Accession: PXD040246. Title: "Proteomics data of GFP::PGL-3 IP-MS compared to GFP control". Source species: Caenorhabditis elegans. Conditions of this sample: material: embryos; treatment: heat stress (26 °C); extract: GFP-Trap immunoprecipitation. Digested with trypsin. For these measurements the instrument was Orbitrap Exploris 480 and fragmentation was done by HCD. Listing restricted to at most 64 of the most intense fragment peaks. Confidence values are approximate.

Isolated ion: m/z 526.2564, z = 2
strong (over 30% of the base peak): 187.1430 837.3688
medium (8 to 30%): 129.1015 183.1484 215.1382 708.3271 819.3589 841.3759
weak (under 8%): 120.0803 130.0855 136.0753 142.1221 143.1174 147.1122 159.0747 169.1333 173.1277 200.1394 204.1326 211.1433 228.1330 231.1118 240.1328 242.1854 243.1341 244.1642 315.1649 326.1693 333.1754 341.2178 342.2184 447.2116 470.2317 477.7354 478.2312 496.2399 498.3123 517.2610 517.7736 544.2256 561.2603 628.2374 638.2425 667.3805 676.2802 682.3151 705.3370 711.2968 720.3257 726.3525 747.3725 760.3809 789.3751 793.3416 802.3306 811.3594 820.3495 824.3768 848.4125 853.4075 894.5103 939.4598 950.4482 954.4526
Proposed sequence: TIEFNNGEK
Match probability: 98%
Mods: none | Cleavages seen: 6 of 8 | Organism: Caenorhabditis elegans | Observed mass: 1050.498 Da
Peak assignments: 120.0803 imm. F, 129.1015 y1-H2O+, 130.0855 y1-NH3+, 147.1122 y1+, 187.1430 a2+, 215.1382 b2+, 243.1341 IE internal, 315.1649 y3-H2O+, 326.1693 b3-H2O+, 333.1754 y3+, 561.2603 y5+, 708.3271 y6+, 819.3589 y7-H2O+, 820.3495 y7-NH3+, 837.3688 y7+, 950.4482 y8+